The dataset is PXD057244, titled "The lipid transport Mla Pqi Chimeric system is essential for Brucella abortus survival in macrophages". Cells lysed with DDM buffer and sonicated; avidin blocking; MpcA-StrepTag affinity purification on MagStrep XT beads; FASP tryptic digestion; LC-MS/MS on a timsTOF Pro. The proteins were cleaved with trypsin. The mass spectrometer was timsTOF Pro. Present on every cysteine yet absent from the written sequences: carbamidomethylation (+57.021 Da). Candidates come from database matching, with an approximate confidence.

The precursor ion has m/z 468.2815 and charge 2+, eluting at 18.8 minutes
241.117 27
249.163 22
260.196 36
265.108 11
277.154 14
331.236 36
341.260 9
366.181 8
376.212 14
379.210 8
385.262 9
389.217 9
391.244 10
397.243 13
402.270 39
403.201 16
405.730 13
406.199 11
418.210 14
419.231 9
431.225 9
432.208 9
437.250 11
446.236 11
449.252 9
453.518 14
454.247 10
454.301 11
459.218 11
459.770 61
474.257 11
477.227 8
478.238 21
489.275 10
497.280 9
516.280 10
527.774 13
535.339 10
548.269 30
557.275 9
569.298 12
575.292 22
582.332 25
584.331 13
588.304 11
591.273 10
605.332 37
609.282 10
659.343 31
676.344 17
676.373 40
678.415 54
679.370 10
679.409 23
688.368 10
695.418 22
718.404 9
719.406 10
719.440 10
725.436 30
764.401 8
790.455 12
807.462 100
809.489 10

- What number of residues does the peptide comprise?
  Its length is 8 residues.

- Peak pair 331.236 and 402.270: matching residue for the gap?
  Subtraction gives 71.034, which matches the residue mass of alanine (A) (71.037).

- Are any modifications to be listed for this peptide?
  No modifications to list.

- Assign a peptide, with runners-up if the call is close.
  KEYLAAIK (99%)

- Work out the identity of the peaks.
  260.196  y2
331.236  y3
402.270  y4
678.415  y6
807.462  y7
605.332  b5
676.373  b6
241.117  b2-NH3
403.201  b3-H2O
516.280  b4-H2O
588.304  b5-NH3
659.343  b6-NH3
459.770  parent-NH3++
249.163  internal YL-CO
277.154  internal YL
406.199  internal EYL
419.231  internal YLAA

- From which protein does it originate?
  Outer membrane protein assembly factor BamD (comL, Q57C87), residues 194 to 201.

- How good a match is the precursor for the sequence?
  The error is -0.3 ppm relative to the theoretical m/z of 468.2817.

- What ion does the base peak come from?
  m/z: 807.462 | Ion: y7 | Description: the last 7 residues (EYLAAIK), charge 1+

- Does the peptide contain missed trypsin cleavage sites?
  1 found, after K1.